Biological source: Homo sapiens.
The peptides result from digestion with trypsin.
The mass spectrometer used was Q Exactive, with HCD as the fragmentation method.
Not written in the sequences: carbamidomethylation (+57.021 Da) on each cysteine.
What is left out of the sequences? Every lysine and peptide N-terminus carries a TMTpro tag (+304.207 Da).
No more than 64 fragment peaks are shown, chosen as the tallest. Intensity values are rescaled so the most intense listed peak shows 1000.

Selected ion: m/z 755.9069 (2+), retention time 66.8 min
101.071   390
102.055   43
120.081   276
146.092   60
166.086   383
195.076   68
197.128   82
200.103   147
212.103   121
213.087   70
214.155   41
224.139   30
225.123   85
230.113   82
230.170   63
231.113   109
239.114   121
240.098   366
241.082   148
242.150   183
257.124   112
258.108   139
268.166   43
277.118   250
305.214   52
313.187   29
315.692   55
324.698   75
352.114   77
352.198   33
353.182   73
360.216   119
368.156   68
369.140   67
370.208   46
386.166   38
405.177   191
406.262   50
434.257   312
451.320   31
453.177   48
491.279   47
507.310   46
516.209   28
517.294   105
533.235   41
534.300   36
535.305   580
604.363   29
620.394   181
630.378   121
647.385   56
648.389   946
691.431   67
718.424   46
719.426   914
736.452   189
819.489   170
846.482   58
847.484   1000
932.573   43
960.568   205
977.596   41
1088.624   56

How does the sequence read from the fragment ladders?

Precursor: m/z 755.9069; charge: 2+; neutral mass: 1509.799 Da.

The b ladder begins at 1.007 (a proton) and is read from the N-terminus:
b1 434.257: +433.250 = E with the terminal +304.21
b2 535.305: +101.048 = T
b3 648.389: +113.084 = L/I
b4 719.426: +71.037 = A
b5 847.484: +128.058 = Q
b6 960.568: +113.084 = L/I
b7 1088.624: +128.056 = Q
The gap from the last b ion to the whole peptide (MH+, less water) is 404.17, which corresponds to an unassigned stretch

Putting the steps together: ETLAQLQ<gap 404.17>. This is not a full sequence. Leu and Ile weigh the same, so both are written L.

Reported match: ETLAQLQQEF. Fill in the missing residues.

404.17: QEF, 404.170 by calculation
The peptide's calculated mass is 1509.800 Da.

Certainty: secure
Fragment annotation: 101.071 [immonium Q]; 102.055 [immonium E]; 120.081 [immonium F]; 166.086 [y1]; 200.103 [int. AQ]; 214.155 [int. QL-CO]; 230.113 [int. QE-CO]; 240.098 [int. QE-H2O]; 242.150 [int. QL]; 257.124 [int. QQ]; 258.108 [int. QE]; 277.118 [y2-H2O]; 305.214 [whole tag]; 313.187 [int. LAQ]; 368.156 [int. QQE-H2O]; 370.208 [int. QLQ]; 386.166 [int. QQE]; 405.177 [y3-H2O]; 406.262 [a1]; 434.257 [b1]; 507.310 [a2]; 517.294 [b2-H2O]; 533.235 [y4-H2O]; 535.305 [b2]; 620.394 [a3]; 630.378 [b3-H2O]; 648.389 [b3]; 691.431 [a4]; 719.426 [b4]; 819.489 [a5]; 847.484 [b5]; 932.573 [a6]; 960.568 [b6]; 1088.624 [b7]